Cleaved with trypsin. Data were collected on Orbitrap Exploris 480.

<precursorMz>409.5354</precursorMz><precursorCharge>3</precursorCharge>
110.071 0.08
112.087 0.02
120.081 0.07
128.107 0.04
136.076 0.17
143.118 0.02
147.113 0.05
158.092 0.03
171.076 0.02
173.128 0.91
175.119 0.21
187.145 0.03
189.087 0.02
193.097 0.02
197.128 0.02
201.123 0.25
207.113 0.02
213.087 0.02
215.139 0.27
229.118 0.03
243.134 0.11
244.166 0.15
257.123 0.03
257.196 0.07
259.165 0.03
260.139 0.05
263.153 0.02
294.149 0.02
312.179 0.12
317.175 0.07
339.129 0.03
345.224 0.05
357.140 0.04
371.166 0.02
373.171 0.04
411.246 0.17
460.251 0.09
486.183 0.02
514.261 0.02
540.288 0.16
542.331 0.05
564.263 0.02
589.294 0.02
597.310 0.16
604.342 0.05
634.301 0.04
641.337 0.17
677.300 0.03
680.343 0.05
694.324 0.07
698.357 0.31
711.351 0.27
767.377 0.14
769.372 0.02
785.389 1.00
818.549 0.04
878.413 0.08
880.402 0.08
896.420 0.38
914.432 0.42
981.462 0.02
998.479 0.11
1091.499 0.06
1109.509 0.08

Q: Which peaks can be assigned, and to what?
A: 175.12 y(1) +R; 345.22 y(3) +VA; 460.25 y(4) +D; 597.31 y(5) +H; 711.35 y(6) +N; 998.48 y(8) +TW; 564.26 y(9)++ +E; 229.12 b(2) +VE; 158.09 y(1)-NH3; 694.32 y(6)-NH3; 880.40 y(7)-NH3; 1109.51 y(9)-H2O; 201.12 a(2); 110.07 H immonium; 112.09 R-NH3 immonium

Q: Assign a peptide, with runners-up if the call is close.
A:
- VETWNHDVAR (99%)

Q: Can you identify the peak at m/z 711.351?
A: Ion y(6) is the peak at m/z 711.351: the last 6 residues (NHDVAR), charge 1+.

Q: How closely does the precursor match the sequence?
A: +0.3 ppm, based on a calculated m/z of 409.5353.

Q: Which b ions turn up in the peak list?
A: b2.